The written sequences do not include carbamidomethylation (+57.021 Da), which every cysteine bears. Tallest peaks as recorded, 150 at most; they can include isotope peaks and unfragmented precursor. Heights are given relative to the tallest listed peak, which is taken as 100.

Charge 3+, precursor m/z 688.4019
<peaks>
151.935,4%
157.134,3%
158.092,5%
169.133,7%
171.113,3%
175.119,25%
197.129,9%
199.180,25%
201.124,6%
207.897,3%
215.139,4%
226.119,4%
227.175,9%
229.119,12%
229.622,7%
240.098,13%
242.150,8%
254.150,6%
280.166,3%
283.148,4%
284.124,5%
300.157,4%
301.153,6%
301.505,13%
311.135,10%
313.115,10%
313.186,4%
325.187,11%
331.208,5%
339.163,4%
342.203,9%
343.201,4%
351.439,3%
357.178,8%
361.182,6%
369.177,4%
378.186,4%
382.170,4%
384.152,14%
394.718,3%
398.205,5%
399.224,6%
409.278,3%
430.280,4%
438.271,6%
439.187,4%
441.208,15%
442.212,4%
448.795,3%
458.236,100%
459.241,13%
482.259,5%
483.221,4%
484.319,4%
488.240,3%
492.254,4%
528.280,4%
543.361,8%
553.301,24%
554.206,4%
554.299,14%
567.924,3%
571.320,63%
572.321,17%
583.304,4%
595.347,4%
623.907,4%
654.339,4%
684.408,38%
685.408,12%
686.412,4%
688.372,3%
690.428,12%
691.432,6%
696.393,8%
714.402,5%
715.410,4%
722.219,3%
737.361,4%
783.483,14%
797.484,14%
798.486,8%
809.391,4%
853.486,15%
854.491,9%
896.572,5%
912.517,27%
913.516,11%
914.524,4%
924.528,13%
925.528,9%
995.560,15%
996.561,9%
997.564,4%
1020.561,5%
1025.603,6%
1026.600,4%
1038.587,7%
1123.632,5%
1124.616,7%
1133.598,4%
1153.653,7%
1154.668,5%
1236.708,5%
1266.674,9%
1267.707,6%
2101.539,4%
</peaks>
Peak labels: 175.119 -> y1; 361.182 -> y3; 458.236 -> y4; 571.320 -> y5; 684.408 -> y6; 797.484 -> y7; 912.517 -> y8; 1025.603 -> y9; 1153.653 -> y11; 227.175 -> b2; 399.224 -> b4; 714.402 -> b7; 1038.587 -> b11; 158.092 -> y1-NH3; 441.208 -> y4-NH3; 553.301 -> y5-H2O; 595.347 -> b6-H2O; 696.393 -> b7-H2O; 1020.561 -> b11-H2O; 199.180 -> a2; 686.412 -> a7; 169.133 -> PV-CO internal; 171.113 -> IG internal; 197.129 -> PV internal; 201.124 -> DL-CO internal; 215.139 -> LT internal; 229.119 -> DL internal; 242.150 -> GAL internal; 254.150 -> PVG internal; 284.124 -> PGE internal; 300.157 -> TTP internal; 325.187 -> PVGA internal; 342.203 -> LDL internal; 357.178 -> GALD internal; 438.271 -> PVGAL internal; 442.212 -> y4-NH3 isotope; 459.241 -> y4 isotope; 554.299 -> y5-H2O isotope; 572.321 -> y5 isotope; 685.408 -> y6 isotope; 715.410 -> b7 isotope; 798.486 -> y7 isotope; 913.516 -> y8 isotope; 914.524 -> y8 2nd isotope; 1026.600 -> y9 isotope
Match: LIGDLTTPVGALDLLLPGER - 0.99
Chemical formula: C93H159N23O29
Theoretical neutral mass: 2062.1674 Da
Mass error: +8.0 ppm
Cleavages seen: 12 of 19
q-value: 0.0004
Order not shown by the fragments: G3-D4, L5-T7, P8-V9, G10-A11, G18-E19

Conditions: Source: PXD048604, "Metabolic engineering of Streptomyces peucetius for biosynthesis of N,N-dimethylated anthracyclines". Organism: Streptomyces peucetius subsp. caesius. Peptides were produced with trypsin as the protease. Instrument = Q Exactive HF; fragmentation = HCD.